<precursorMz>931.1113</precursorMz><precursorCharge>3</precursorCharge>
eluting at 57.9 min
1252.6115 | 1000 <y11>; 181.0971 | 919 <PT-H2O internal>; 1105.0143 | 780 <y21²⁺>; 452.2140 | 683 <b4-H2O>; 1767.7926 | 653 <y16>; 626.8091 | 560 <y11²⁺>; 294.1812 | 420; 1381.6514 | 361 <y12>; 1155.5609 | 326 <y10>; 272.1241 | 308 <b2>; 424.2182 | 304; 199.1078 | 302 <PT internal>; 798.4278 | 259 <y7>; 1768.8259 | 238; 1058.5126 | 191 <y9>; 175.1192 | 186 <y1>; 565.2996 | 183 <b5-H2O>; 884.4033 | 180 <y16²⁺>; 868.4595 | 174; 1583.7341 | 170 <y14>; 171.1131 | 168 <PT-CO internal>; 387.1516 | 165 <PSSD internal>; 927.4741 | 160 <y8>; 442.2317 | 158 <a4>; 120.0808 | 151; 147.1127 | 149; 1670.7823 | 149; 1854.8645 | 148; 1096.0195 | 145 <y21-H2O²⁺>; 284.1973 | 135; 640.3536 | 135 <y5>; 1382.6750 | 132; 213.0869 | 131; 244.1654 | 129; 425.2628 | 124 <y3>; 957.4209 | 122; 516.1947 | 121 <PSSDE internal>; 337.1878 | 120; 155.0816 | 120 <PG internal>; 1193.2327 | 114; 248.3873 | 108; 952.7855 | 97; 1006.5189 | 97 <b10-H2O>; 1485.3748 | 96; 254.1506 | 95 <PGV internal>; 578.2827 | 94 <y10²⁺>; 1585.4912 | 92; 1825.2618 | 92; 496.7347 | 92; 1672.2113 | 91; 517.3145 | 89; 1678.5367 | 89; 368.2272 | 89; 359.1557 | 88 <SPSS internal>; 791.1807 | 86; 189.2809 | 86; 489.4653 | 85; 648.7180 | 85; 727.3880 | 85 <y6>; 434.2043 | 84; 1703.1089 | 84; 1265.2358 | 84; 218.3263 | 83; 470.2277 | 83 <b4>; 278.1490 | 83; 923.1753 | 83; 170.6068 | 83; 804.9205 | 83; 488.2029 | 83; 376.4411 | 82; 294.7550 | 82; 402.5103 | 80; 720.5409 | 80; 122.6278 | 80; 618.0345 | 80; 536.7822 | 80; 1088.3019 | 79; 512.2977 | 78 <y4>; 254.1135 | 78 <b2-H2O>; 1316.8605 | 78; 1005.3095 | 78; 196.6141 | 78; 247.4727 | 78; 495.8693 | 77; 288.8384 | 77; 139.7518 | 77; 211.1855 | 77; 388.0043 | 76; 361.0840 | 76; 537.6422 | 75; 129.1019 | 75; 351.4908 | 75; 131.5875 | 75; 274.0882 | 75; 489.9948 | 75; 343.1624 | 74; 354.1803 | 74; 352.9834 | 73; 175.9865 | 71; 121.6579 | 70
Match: (+43.01)-DLPTIPGVTSPSSDEPPMEASQSHLR - 99%
Modifications: carbamylation on the N-terminus; Monoisotopic mass: 2790.3130 Da; Mass error: -0.3 ppm; Matched intensity: 57%; Bonds covered: 16 of 25; Protein match: Eukaryotic translation initiation factor 4E-binding protein 1 (EIF4EBP1, Q13541)

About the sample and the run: Sample from Homo sapiens. The sample: clinical group: histologically normal; time: adult; material: monocytes; extract: basic reversed-phase peptide fractionation; method: basic reversed-phase fractionation, LTQ Orbitrap Elite; fraction: 09. The enzyme used for digestion was trypsin. Dissociation method: HCD.